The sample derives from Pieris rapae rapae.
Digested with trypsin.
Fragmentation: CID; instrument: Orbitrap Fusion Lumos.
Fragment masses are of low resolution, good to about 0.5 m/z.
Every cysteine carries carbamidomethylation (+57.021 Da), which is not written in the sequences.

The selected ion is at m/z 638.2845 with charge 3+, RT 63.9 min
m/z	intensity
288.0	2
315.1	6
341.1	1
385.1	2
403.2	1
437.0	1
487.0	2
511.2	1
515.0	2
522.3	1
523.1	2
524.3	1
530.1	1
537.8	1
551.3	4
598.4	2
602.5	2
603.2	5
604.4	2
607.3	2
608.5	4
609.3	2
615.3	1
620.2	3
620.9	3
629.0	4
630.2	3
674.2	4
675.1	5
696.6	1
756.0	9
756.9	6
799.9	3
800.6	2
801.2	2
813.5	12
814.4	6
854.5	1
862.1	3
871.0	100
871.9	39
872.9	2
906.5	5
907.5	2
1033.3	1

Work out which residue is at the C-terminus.
Lysine (K).

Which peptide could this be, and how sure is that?
TADDYMDMEGVVRDPAK
Match confidence: firm, 99%
Other possibilities: none in contention

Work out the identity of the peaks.
y3	315.1
y10^2+	551.3
y12^2+	674.2
y13^2+	756.0
y14^2+	813.5
y15^2+	871.0
y16^2+	906.5
b14^2+	799.9
y15-H2O^2+	862.1
b4-H2O	385.1